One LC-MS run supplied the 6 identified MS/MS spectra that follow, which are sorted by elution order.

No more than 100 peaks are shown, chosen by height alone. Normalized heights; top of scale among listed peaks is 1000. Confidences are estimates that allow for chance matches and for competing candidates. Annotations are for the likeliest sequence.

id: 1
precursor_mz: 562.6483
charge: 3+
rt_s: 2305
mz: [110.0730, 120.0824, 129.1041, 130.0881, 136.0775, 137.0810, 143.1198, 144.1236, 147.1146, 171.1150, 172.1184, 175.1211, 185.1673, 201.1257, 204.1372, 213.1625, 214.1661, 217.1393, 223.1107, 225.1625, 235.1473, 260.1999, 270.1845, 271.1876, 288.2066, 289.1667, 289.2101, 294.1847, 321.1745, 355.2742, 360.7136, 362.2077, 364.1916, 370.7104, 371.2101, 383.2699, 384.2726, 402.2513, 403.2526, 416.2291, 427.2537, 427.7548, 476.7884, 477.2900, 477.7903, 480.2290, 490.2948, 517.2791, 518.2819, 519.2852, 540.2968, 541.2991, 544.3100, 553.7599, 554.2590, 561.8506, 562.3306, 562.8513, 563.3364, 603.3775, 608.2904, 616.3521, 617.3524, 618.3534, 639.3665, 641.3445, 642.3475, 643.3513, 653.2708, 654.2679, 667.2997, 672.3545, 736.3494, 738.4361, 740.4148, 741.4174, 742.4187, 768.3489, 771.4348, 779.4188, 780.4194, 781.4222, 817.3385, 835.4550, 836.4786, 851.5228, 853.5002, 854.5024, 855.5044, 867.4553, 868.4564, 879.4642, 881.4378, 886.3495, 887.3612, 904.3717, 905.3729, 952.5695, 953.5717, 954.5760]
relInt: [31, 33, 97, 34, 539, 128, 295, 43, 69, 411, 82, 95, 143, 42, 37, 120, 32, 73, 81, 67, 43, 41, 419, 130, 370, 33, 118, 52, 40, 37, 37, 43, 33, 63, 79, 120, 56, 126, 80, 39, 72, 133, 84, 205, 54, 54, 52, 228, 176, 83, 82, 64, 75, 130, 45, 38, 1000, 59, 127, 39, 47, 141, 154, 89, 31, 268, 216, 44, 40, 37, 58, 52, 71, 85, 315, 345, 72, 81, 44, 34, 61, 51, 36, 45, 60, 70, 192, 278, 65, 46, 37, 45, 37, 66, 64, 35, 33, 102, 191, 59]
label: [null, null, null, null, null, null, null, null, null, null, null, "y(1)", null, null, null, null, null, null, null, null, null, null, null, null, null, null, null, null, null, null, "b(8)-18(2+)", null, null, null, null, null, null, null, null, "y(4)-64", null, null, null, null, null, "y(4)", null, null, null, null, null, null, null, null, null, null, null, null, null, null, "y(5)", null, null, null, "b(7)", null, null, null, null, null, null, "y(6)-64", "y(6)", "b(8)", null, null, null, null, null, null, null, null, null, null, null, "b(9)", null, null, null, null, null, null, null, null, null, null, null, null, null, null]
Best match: GRGPVATVLVQQGTM[Oxidation]R - 90%
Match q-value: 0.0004
Looks chimeric with: NTHGADGYSYVDLNR, charge 3, m/z 561.27; its peaks: y(2) 289.1667, y(3) 402.2513, y(4) 517.2791, y(5) 616.3521, b(7) 653.2708, y(6) 779.4188

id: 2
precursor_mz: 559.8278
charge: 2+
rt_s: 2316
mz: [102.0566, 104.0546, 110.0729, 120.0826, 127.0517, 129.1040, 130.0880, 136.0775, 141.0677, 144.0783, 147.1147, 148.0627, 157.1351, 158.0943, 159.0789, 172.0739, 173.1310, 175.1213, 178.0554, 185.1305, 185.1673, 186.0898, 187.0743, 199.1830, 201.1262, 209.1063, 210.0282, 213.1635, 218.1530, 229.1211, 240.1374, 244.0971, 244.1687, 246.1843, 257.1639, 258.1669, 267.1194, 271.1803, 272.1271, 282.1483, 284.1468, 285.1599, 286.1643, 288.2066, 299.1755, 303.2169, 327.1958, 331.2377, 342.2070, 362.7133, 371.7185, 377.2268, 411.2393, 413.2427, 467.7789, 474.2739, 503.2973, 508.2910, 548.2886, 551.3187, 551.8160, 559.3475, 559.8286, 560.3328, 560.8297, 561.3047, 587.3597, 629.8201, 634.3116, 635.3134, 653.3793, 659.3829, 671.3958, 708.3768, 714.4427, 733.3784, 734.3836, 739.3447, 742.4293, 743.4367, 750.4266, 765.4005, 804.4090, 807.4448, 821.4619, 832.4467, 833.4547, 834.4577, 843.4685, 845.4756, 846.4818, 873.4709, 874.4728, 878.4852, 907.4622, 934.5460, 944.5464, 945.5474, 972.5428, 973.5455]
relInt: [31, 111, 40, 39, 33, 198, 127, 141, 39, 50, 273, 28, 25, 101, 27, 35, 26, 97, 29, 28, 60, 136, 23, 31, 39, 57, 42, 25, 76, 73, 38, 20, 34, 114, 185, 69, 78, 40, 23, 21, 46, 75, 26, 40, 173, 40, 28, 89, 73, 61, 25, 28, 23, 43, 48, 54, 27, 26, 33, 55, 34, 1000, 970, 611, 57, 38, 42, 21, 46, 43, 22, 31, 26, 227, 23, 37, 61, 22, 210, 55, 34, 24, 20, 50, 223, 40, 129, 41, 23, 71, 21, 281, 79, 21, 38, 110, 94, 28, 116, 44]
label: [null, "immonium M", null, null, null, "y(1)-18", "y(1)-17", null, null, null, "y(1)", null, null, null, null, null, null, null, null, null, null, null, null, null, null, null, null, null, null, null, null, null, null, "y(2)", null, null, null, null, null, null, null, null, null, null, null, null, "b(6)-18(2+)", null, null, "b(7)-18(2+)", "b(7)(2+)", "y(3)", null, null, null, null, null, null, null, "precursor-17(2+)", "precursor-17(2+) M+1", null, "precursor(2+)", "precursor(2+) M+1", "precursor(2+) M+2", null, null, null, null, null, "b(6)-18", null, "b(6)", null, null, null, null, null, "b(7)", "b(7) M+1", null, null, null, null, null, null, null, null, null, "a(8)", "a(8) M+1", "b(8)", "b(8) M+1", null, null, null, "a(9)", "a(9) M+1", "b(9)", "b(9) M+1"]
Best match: RNTVLSAMVK - 99%
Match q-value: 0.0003
Looks chimeric with: NALIFEEKR, charge 2, m/z 560.32; its peaks: y(1) 175.1213, b(2) 186.0898, b(3) 299.1755, y(2) 303.2169, y(4) 561.3047, y(5) 708.3768, y(6) 821.4619, y(7) 934.5460

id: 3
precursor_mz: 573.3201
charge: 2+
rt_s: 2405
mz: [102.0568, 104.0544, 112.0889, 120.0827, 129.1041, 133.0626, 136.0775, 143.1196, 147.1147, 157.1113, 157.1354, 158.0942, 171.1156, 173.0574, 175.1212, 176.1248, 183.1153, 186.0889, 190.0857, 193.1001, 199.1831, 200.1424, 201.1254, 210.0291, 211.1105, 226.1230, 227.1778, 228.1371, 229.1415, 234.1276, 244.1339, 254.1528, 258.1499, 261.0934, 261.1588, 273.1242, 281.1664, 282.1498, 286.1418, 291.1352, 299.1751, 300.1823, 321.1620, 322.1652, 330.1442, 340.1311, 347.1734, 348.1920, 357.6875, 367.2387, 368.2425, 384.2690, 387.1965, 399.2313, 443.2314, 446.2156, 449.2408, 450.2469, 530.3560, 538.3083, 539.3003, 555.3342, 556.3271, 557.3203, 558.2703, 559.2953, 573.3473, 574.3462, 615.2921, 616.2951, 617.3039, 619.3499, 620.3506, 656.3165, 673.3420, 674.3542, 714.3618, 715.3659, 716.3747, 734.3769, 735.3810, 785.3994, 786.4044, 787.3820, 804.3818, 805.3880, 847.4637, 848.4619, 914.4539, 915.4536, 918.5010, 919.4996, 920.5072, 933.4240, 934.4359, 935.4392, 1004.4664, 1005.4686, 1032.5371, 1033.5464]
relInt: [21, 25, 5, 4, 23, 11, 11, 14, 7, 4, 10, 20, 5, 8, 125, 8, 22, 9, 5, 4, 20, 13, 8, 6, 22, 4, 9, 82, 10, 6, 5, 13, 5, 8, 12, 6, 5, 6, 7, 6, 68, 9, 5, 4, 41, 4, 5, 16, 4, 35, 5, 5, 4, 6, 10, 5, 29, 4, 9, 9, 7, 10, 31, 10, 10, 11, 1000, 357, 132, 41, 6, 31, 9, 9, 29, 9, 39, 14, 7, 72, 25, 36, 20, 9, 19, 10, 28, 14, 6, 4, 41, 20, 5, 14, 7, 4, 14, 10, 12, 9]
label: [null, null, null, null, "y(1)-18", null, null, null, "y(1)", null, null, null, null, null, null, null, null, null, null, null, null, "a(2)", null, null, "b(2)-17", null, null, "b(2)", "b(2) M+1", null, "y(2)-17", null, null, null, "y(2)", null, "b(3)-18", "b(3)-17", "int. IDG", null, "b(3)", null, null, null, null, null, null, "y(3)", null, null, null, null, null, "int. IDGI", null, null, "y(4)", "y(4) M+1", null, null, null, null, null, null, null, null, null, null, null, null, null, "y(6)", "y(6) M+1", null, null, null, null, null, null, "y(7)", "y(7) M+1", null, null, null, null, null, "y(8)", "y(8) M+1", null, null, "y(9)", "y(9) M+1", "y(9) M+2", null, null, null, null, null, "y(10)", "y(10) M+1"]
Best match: LNAIDGITSNK - 99%
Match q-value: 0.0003

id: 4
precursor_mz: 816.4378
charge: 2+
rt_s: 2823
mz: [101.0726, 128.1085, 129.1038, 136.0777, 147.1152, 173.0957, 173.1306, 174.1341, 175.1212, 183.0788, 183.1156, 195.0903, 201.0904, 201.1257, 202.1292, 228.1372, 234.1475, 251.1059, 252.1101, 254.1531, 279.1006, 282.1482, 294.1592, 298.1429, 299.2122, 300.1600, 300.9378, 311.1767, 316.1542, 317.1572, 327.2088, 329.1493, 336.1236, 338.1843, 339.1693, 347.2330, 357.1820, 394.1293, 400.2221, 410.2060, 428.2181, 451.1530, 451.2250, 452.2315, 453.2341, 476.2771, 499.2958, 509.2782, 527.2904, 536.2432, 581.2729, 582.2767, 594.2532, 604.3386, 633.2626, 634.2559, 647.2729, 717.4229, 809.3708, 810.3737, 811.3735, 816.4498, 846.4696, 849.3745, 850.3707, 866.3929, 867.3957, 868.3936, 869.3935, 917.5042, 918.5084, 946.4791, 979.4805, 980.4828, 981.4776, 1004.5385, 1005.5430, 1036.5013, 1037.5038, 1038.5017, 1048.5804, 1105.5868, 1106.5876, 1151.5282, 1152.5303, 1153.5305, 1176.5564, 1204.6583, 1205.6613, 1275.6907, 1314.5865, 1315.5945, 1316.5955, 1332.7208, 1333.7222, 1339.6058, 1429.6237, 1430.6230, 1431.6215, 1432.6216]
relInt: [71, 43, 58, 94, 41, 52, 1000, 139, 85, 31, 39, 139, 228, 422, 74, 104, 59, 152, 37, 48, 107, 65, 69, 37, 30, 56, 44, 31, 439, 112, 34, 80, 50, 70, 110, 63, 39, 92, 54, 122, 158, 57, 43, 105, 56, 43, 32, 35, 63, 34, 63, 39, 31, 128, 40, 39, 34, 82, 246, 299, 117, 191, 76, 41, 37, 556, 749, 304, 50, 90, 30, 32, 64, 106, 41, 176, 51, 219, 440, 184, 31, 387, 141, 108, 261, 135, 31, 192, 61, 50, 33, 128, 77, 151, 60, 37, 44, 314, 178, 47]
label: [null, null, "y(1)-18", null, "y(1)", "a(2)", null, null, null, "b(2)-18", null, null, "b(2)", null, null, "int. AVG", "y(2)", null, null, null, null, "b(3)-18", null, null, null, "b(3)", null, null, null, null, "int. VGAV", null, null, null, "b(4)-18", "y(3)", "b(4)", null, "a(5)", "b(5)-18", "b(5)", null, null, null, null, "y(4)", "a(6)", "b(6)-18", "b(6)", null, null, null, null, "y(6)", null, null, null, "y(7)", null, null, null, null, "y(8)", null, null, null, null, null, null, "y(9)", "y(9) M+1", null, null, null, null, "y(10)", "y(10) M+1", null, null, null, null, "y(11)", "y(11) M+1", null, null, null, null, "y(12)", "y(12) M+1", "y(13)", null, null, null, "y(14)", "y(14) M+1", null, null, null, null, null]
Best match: EAVGAVTSAEIGAEISK - 99%
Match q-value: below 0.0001
Looks chimeric with: TVDYDGLGPMENYR, charge 2, m/z 815.38; its peaks: y(1) 175.1212, b(2) 201.1257, b(3) 316.1542, y(2) 338.1843, y(3) 452.2315, y(4) 581.2729, y(6) 809.3708, y(7) 866.3929, y(8) 979.4805, y(9) 1036.5013, y(10) 1151.5282, y(11) 1314.5865, y(12) 1429.6237

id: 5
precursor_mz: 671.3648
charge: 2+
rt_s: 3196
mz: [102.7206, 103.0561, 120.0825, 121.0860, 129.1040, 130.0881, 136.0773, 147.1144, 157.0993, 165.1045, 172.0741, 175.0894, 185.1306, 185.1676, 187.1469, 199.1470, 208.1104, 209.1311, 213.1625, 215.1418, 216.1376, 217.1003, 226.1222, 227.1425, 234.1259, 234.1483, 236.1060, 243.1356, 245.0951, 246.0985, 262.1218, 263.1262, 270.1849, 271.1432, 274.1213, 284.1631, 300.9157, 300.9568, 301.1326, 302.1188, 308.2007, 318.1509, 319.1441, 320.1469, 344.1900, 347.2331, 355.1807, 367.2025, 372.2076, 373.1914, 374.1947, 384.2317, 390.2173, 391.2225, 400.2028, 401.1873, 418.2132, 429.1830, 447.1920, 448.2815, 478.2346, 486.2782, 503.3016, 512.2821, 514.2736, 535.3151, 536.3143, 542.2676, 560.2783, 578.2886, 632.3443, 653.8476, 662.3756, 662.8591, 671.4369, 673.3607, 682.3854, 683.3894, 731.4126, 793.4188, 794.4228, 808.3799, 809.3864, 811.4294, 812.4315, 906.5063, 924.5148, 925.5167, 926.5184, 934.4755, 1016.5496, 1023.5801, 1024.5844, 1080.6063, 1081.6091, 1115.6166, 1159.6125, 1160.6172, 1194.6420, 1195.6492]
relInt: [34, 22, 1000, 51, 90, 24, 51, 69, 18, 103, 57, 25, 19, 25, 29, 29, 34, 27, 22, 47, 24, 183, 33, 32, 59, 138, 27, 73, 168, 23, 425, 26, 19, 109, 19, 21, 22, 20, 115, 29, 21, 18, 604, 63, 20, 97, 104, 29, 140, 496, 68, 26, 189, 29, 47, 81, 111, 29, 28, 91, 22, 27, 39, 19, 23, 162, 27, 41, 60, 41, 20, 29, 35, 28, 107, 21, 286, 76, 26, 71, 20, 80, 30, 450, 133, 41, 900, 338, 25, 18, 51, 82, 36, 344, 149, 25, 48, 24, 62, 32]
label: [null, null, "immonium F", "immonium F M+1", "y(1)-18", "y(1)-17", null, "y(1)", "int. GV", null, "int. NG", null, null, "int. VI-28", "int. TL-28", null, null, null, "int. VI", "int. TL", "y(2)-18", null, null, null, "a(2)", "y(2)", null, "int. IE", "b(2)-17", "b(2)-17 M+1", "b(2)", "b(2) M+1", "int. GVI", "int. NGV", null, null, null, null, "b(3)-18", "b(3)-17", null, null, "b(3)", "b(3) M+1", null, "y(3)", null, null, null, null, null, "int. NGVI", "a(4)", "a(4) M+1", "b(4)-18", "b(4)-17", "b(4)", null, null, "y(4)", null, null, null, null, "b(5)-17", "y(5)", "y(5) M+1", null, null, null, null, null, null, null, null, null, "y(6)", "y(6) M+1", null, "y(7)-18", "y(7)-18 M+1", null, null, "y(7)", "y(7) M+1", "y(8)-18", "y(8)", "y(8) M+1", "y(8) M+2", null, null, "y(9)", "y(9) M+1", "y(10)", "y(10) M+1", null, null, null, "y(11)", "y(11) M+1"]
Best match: FNGVIEFSTLSK - 99%
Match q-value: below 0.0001

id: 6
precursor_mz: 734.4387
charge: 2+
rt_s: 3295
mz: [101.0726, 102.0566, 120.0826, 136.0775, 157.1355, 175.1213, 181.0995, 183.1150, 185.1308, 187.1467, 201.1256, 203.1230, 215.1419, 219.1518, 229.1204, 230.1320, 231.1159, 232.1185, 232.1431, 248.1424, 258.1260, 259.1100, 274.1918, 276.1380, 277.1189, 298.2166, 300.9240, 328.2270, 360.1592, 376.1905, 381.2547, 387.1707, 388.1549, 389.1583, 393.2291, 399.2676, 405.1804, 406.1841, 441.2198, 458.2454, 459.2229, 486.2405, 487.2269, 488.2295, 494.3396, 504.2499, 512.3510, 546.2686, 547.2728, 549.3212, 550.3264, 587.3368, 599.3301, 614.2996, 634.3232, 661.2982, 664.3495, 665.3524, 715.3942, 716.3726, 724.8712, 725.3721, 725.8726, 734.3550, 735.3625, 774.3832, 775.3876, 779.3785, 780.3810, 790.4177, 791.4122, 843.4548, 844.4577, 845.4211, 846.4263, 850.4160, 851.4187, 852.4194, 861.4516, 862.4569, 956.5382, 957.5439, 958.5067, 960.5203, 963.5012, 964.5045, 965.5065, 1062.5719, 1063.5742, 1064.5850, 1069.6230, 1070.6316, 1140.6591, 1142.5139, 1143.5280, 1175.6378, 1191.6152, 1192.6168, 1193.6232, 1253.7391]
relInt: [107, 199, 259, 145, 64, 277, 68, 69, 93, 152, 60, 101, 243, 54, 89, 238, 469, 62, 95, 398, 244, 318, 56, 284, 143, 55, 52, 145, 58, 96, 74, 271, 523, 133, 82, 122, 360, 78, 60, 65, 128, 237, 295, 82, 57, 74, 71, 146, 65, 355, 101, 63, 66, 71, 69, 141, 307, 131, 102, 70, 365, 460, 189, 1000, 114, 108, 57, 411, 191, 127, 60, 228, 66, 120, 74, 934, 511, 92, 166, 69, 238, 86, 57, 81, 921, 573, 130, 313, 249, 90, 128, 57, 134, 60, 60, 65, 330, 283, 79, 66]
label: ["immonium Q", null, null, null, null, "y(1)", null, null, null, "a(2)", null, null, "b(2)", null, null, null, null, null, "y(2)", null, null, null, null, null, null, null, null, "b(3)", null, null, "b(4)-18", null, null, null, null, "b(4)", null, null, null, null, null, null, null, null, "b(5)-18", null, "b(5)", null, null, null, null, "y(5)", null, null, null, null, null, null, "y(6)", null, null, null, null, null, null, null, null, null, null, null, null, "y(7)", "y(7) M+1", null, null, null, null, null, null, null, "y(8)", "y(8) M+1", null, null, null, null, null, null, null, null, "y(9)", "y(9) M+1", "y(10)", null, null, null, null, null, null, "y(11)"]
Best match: TLLALIQQQQVGR - 90%
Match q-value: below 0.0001
Looks chimeric with: QFEVLADDFQVR, charge 2, m/z 733.88; its peaks: y(2) 274.1918, b(2) 276.1380, b(3) 405.1804, b(4) 504.2499, y(4) 549.3212, y(5) 664.3495, y(6) 779.3785, y(7) 850.4160, y(8) 963.5012, y(9) 1062.5719, y(10) 1191.6152

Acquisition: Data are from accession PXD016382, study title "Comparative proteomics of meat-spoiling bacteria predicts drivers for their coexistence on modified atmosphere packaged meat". Sample conditions: material: bacterial cells; medium: meat simulation medium; time: exponential growth phase. Protease used: trypsin. Instrument = Q Exactive HF-X; fragmentation = HCD.